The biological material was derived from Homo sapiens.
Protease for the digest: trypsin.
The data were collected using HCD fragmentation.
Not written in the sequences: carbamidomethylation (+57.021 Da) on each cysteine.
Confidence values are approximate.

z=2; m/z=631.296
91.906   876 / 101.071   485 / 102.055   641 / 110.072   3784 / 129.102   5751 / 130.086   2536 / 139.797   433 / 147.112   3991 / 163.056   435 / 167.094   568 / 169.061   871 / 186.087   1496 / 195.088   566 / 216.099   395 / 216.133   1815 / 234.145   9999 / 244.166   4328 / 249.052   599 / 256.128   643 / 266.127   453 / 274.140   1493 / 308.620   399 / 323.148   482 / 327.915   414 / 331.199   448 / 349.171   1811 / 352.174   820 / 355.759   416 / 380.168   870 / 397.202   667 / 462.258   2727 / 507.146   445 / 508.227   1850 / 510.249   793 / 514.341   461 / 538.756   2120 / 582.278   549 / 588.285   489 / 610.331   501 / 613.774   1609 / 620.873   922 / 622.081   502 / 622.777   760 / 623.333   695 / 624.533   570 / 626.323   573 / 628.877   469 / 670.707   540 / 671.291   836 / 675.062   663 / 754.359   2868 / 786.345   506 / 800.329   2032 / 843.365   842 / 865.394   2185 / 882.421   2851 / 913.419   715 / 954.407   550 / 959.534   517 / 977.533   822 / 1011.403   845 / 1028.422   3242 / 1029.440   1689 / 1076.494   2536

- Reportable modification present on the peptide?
  Yes. The peptide carries the following: deamidation on N9.

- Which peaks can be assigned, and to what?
  234.145 (y2), 129.102 (y1-H2O), 147.112 (y1), 110.072 (imm H), 754.359 (y6), 882.421 (y7), 462.258 (y4), 130.086 (y1-NH3), 1076.494 (y9), 865.394 (y7-NH3), 538.756 (y9++), 800.329 (b7), 508.227 (b5), 216.133 (y2-H2O), 349.171 (y3), 186.087 (b2), 169.061 (b2-NH3), 380.168 (b4), 1011.403 (b9-NH3), 671.291 (b6), 352.174 (a4), 510.249 (y8++), 622.777 (parent-NH3++), 913.419 (b8), 102.055 (imm E), 167.094 (internal GH-CO), 195.088 (internal GH), 101.071 (imm Q), 323.148 (internal QGH), 266.127 (internal HQ)

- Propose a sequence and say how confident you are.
  GQGHQYELN(deam)SK - confident, 99%

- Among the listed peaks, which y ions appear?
  y1, y2, y3, y4, y6, y7, y8 and y9.

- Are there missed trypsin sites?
  Count: 0.